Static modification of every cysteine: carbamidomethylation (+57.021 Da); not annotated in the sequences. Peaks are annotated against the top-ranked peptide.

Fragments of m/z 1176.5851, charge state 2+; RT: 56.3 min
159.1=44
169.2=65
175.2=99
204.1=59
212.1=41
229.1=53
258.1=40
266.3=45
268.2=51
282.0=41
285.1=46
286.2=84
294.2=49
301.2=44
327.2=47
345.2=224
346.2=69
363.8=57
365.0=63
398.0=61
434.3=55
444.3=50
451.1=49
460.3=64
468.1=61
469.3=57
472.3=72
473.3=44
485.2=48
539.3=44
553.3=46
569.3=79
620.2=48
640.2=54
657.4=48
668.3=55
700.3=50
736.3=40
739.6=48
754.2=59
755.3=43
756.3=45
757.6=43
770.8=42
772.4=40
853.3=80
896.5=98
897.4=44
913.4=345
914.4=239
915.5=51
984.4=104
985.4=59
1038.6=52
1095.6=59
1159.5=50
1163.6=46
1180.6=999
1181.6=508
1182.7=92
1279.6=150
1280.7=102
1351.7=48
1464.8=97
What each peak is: 175.2 -> y1 +R; 345.2 -> y3 +VA; 460.3 -> y4 +D; 620.2 -> y5 +C; 913.4 -> y8 +PPV; 1180.6 -> y11 +PVA; 1279.6 -> y12 +V; 1464.8 -> y14 +NA; 286.2 -> b2 +VW; 229.1 -> y2-NH3; 327.2 -> y3-H2O; 896.5 -> y8-NH3; 1163.6 -> y11-NH3; 268.2 -> b2-H2O; 772.4 -> b7-NH3; 1351.7 -> b13-NH3; 258.1 -> a2; 984.4 -> y9 or b9-H2O; 159.1 -> Imm-W; 897.4 -> y8-NH3 isotope; 914.4 -> y8 isotope; 1181.6 -> y11 isotope; 1280.7 -> y12 isotope
Proposed peptide: VWNNSSTVNAVPVAPPVCDVAR
How sure: strong
Chemical formula: C102H162N30O32S; Share of listed intensity explained: 62%; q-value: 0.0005; Organism: Homo sapiens; Precursor neutral mass: 2351.156 Da; Residues whose order the peaks leave open: V1-W2, N3-V8, N9-A10, P12-A14, P15-V17, V20-A21

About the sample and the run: Species sampled: Homo sapiens. The sample: run type: fraction series; strain: HCCLM3; material: cultured cells; health: hepatocellular carcinoma; medium: DMEM with 10% fetal bovine serum; extract: whole-cell lysate tryptic peptides, high-pH reversed-phase fractionated; fraction: 6. The sample was digested using trypsin. Recorded with HCD fragmentation (instrument: Q Exactive HF). Fragment m/z values are accurate only to about 0.5.